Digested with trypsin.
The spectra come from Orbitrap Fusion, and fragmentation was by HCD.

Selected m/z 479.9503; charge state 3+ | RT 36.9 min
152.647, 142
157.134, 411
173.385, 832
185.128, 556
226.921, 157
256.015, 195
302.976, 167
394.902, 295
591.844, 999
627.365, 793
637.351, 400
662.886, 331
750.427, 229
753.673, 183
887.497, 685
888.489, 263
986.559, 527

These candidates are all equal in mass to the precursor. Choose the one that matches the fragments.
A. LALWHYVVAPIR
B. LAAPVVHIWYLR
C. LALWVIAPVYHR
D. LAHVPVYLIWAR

B, LAAPVVHIWYLR.

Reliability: 99%
Peaks accounted for: a2 at 157.134 | b2 at 185.128 | y9+++ at 394.902 | y9++ at 591.844 | y10++ at 627.365 | y4 at 637.351 | y11++ at 662.886 | y5 at 750.427 | y6 at 887.497 | y7 at 986.559